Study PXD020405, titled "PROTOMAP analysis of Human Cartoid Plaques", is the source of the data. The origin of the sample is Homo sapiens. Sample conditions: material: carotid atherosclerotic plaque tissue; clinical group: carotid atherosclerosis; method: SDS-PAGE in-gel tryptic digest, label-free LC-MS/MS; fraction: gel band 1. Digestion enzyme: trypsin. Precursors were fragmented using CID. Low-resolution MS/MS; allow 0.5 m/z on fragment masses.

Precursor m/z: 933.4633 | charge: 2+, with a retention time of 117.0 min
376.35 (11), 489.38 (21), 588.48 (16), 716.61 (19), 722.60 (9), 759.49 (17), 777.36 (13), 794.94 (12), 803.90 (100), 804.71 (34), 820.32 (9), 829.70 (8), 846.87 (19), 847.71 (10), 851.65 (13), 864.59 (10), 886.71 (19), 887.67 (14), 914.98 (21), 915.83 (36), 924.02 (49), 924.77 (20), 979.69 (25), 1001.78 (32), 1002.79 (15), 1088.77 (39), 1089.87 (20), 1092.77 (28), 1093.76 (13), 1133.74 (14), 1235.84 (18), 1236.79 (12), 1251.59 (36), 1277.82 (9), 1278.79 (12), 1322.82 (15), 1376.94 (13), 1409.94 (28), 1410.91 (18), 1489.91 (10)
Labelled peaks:
| m/z | ion |
|---|---|
| 722.60 | y5 |
| 851.65 | y6 +E |
| 979.69 | y7 +Q |
| 1092.77 | y8 +I |
| 1278.79 | y10 +SV |
| 820.32 | y14++ |
| 588.48 | b6 |
| 924.02 | precursor-H2O++ |
| 1093.76 | y8 13C |
Match: VQSGSESVIQEYVD(+57.02)LR (long shot)
Observed mass: 1864.912 Da